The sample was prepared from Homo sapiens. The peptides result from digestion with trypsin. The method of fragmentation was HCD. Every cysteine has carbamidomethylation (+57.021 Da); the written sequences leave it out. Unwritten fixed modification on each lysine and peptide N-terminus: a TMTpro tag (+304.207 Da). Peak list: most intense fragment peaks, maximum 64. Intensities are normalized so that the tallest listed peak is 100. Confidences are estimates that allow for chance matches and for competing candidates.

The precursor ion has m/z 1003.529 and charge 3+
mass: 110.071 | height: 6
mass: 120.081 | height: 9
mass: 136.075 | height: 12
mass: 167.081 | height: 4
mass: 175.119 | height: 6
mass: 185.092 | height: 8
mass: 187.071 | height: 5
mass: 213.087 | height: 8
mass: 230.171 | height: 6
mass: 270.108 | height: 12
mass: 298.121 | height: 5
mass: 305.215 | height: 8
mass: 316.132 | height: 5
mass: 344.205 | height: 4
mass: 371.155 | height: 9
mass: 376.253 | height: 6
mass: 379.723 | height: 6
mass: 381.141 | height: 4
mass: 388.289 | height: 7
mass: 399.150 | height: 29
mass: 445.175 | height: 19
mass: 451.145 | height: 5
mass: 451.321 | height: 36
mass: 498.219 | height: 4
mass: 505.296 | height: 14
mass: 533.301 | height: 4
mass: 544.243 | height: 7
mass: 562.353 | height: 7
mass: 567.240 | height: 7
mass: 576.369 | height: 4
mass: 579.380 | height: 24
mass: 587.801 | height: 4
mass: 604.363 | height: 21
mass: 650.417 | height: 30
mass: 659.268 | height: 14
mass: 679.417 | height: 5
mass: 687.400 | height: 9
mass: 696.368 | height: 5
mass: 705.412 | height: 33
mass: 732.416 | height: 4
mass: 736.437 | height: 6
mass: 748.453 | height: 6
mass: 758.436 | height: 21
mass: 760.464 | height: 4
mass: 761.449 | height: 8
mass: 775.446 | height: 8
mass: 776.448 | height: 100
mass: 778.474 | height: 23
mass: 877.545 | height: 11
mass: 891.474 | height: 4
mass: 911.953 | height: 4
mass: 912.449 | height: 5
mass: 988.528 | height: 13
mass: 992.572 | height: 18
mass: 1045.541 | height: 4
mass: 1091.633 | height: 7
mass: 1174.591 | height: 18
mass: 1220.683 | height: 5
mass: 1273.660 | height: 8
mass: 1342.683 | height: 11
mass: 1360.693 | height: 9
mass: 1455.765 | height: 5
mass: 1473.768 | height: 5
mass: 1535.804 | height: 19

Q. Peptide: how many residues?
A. Length: 23 residues.

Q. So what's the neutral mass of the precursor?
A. It comes to 3007.565 Da, via (m/z − 1.00728) × 3.

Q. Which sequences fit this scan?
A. AEVTAPDGEVSLPSMEVDVQAQK
Estimated probability: 99%

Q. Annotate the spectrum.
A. y1 at 451.321, y2 at 579.380, y3 at 650.417, y4 at 778.474, y5 at 877.545, y6 at 992.572, y7 at 1091.633, y8 at 1220.683, y11 at 1535.804, b1 at 376.253, b2 at 505.296, b3 at 604.363, b4 at 705.412, b5 at 776.448, b7 at 988.528, b8 at 1045.541, b9 at 1174.591, b10 at 1273.660, b11 at 1360.693, b12 at 1473.768, y2-NH3 at 562.353, y4-H2O at 760.464, y4-NH3 at 761.449, b4-H2O at 687.400, b5-H2O at 758.436, b11-H2O at 1342.683, b12-H2O at 1455.765, a3 at 576.369, a5 at 748.453, int. PS-H2O at 167.081, int. PS at 185.092, int. GE at 187.071, int. PD at 213.087, int. PDG at 270.108, int. PSM-H2O at 298.121, int. PSM at 316.132, int. PDGE at 399.150, int. PSME at 445.175, int. PDGEV at 498.219, int. PSMEV at 544.243, int. PSMEVD at 659.268, whole tag at 305.215